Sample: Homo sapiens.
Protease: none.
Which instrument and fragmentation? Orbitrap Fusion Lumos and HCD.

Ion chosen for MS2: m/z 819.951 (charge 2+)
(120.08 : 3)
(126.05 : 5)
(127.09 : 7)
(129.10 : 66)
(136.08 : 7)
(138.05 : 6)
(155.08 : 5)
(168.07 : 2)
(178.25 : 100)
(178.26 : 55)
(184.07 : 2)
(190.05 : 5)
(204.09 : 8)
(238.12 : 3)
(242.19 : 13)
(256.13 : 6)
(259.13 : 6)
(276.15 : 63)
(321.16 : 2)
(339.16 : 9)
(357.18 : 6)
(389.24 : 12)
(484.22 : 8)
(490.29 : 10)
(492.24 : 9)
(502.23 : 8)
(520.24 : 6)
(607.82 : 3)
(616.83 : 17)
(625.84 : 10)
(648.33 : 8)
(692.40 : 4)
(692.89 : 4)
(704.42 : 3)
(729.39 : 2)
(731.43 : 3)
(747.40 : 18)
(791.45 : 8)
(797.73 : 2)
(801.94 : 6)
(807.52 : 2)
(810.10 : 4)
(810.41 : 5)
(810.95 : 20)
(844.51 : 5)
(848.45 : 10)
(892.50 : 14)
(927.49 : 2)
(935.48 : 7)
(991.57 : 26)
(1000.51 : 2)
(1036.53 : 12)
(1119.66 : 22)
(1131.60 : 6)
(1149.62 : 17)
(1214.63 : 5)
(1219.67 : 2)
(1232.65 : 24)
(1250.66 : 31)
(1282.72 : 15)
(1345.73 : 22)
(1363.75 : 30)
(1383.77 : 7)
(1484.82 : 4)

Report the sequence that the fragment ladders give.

For the precursor at m/z 819.951 in charge state 2+, the neutral mass is 1637.887 Da.

We read the y series from the C-terminus, starting from water plus a proton (19.018):
y2 276.15: +257.13 = a gap (could be A + W, or E + K, or R + T, in either order)
y3 389.24: +113.09 = L/I
y4 490.29: +101.05 = T
y6 704.42: +214.13 = a gap (could be L/I + T, in either order)
y7 791.45: +87.03 = S
y8 892.50: +101.05 = T
y9 991.57: +99.07 = V
y10 1119.66: +128.09 = K
y11 1282.72: +163.06 = Y
y12 1383.77: +101.05 = T
y13 1484.82: +101.05 = T
End of the y ladder to MH+: 154.07 = a gap (could be G + P, in either order)

b ions in order from the N-terminus, measured from a proton (1.007):
b2 155.08: +154.07 = a gap (could be G + P, in either order)
b3 256.13: +101.05 = T
b4 357.18: +101.05 = T
b5 520.24: +163.06 = Y
b6 648.33: +128.09 = K
b7 747.40: +99.07 = V
b8 848.45: +101.05 = T
b9 935.48: +87.03 = S
b10 1036.53: +101.05 = T
b11 1149.62: +113.09 = L/I
b12 1250.66: +101.04 = T
b13 1363.75: +113.09 = L/I
Gap from the last b ion to MH+ - H2O: 257.13 = a gap (could be A + W, or E + K, or R + T, in either order)

Putting the steps together: [154.07]TTYKVTSTLTL[257.13]. This is not a full sequence. Any L could be I.

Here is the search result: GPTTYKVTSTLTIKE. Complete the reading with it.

GP weighs 154.074, for the gap of 154.07.
KE weighs 257.138, for the gap of 257.13.
Whole peptide: calculated 1637.888 Da, measured 1637.887.

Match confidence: 0.99
Assignments: 276.15 y2; 389.24 y3; 490.29 y4; 704.42 y6; 791.45 y7; 892.50 y8; 991.57 y9; 1119.66 y10; 1282.72 y11; 1383.77 y12; 1484.82 y13; 155.08 b2; 256.13 b3; 357.18 b4; 520.24 b5; 648.33 b6; 747.40 b7; 848.45 b8; 935.48 b9; 1036.53 b10; 1149.62 b11; 1250.66 b12; 625.84 b12²⁺; 1363.75 b13; 259.13 y2-NH3; 238.12 b3-H2O; 339.16 b4-H2O; 502.23 b5-H2O; 729.39 b7-H2O; 1131.60 b11-H2O; 1232.65 b12-H2O; 616.83 b12-H2O²⁺; 1345.73 b13-H2O; 127.09 a2; 492.24 a5; 810.95 precursor-H2O²⁺; 242.19 int(IK); 136.08 immonium Y